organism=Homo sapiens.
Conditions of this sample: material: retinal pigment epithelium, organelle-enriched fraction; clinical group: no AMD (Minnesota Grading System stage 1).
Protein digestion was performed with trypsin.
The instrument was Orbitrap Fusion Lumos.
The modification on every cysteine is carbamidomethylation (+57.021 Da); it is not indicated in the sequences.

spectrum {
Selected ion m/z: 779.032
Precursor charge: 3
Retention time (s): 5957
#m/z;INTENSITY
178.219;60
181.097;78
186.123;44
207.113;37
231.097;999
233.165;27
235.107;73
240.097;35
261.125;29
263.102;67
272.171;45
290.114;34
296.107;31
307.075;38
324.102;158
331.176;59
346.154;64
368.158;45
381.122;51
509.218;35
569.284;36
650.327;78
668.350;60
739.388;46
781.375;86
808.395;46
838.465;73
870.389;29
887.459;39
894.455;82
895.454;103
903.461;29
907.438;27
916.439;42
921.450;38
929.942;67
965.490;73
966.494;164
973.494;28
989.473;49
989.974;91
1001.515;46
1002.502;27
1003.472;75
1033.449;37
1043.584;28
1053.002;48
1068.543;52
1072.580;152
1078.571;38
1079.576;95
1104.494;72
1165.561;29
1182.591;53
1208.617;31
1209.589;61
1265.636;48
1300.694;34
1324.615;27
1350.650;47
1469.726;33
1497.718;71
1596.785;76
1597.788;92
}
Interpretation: YCGKPYTYAYGLGLNHFVPD, 0.99
PTMs: only the fixed ones | Elemental formula: C110H151N25O30S | Calculated monoisotopic mass: 2334.0779 Da | Intensity explained: 38% | Bonds covered: 10 of 19 | Source protein: Retinoid isomerohydrolase (RPE65, Q16518) | Location: 426-445 | Organism: Homo sapiens | Order taken from the database: Y1-C2, P5-T7, G11-H16, P19-D20
Labelled peaks: 231.10 -> y2+, 1068.54 -> y10+, 324.10 -> b2+, 381.12 -> b3+, 509.22 -> b4+, 870.39 -> b7+, 1033.45 -> b8+, 1104.49 -> b9+, 929.94 -> b16++, 1003.47 -> b17++, 1053.00 -> b18++, 296.11 -> a2+, 346.15 -> internal CGK